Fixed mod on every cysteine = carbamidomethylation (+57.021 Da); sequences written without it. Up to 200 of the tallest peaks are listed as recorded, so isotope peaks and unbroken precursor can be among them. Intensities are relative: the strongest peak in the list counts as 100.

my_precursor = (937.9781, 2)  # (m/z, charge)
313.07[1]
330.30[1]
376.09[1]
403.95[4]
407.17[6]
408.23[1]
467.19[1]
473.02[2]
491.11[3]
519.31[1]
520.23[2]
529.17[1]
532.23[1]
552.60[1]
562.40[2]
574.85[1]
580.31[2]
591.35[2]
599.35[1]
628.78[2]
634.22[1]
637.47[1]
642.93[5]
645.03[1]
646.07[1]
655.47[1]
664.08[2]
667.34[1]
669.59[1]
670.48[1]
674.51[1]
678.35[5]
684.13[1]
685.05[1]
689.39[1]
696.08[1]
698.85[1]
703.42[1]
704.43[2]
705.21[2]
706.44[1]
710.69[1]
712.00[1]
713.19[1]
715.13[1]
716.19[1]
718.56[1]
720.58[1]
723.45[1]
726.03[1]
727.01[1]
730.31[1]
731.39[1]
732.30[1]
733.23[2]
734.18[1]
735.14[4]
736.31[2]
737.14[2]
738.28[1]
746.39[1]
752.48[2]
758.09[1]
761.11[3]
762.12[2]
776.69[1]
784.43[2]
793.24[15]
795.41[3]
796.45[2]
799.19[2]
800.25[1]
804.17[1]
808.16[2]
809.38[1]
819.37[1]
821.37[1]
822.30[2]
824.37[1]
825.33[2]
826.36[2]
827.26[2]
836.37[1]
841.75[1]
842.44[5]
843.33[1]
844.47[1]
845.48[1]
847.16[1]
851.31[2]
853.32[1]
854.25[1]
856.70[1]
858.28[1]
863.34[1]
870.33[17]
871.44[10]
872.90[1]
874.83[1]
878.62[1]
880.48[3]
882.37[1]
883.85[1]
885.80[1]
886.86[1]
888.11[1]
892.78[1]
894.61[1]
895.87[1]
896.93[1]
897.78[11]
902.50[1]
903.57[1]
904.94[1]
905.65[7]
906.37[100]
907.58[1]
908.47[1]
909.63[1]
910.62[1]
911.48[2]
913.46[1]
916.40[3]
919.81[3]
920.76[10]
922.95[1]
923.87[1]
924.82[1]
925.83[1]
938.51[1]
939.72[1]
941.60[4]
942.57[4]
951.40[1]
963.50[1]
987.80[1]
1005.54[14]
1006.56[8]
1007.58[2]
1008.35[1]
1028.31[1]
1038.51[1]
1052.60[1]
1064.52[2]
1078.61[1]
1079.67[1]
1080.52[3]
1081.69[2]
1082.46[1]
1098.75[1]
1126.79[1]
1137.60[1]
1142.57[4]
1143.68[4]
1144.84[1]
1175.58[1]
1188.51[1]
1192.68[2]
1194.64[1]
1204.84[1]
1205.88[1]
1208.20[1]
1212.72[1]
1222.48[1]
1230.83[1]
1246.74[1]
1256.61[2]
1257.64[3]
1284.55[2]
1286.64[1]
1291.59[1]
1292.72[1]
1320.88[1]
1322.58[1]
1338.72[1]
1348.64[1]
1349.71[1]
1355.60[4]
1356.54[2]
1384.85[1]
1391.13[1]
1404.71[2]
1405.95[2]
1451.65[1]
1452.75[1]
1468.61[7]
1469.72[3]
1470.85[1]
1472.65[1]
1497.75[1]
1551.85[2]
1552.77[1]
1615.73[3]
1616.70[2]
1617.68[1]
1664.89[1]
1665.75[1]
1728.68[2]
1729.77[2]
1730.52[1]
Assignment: (fo)-FDLSQNHPLGM(ox)AIFLK
Estimated confidence: 85%
Also possible: none of these (confidence 15%)
Modifications: formylation on the N-terminus and oxidation on M11
Molecular formula: C86H131N21O24S
Precursor mass error: +1.1 ppm
Explained intensity: 26%
Cleavages seen: 8 of 15
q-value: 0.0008
Precursor neutral mass: 1873.942 Da
Peaks accounted for:
407.17  y3
408.23  y3 13C
473.02  b4-H2O
491.11  b4
678.35  b12^2
733.23  b6
734.18  b6 13C
793.24  y14^2
795.41  y7
796.45  y7 13C
842.44  a7
870.33  b7
871.44  b7 13C
1005.54  y9
1006.56  y9 13C
1080.52  b9
1081.69  b9 13C
1142.57  y10
1355.60  b12
1356.54  b12 13C
1468.61  b13
1469.72  b13 13C
1615.73  b14
1616.70  b14 13C

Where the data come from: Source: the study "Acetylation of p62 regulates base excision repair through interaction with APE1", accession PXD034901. The sample was taken from Homo sapiens. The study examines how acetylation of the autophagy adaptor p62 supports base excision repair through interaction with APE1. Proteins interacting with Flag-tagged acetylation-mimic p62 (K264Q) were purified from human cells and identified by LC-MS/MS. Sample details: material: cells; genotype: Flag-p62 K264Q (acetylation-mimic) expression; treatment: pull-down bait Flag-p62-K264Q; extract: Flag-M2 affinity purification. The digesting enzyme was trypsin. Acquisition: CID on LTQ Orbitrap Elite. Fragments were measured at unit resolution, so match them within 0.5 m/z.